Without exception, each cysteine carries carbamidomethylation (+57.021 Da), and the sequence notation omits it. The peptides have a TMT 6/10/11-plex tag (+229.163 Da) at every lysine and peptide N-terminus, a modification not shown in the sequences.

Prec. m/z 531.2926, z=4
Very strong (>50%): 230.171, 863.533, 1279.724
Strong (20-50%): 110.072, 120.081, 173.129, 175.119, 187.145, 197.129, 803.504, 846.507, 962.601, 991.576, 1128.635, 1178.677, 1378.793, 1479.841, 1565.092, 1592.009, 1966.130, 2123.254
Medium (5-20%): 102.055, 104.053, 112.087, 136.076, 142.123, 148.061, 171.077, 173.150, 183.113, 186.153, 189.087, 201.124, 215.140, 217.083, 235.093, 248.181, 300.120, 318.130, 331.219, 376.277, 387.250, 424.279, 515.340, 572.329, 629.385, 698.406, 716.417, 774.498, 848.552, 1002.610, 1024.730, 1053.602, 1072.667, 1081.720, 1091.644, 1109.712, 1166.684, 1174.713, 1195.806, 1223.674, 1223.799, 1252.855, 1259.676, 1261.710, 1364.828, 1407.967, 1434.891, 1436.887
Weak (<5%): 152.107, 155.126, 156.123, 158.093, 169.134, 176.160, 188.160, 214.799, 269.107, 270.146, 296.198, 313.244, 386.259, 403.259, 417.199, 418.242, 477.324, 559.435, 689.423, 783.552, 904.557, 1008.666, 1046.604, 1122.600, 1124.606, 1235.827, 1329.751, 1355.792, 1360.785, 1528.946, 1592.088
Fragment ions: 175.119 [y1], 418.242 [y4], 991.576 [y7], 1128.635 [y8], 1259.676 [y9], 331.219 [b1], 515.340 [b3], 629.385 [b4], 716.417 [b5], 158.093 [y1-NH3], 698.406 [b5-H2O], 102.055 [imm E], 104.053 [imm M], 110.072 [imm H], 112.087 [imm R-NH3], 120.081 [imm F], 230.171 [cleaved tag]
What it could be:
- TALNSFMHSKEATAR	confident
Molecular formula: C86[13C]8H154N24[15N]2O27S | Error: +0.3 ppm | Backbone bonds with an ion: 9 of 14 | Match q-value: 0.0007 | Precursor neutral mass: 2121.141 Da | Stretches of unproven order: A2-L3, S9-E11, A12-A14

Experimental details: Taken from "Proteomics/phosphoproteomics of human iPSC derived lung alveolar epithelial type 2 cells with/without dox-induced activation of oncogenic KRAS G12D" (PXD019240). Sampled organism(s): Homo sapiens. Sample details: strain: iPSC line with NKX2-1 GFP and SFTPC tdTomato reporters; material: iPSC-derived alveolar epithelial type 2 cells; genotype: doxycycline-inducible KRAS G12D in AAVS1; extract: whole proteome; tmt mix: doxycycline vs vehicle. The enzyme used for digestion was trypsin. Spectra were acquired on Q Exactive HF-X. These are deconvoluted peaks, so an ion of higher charge, the precursor included, can appear at its 1+ m/z.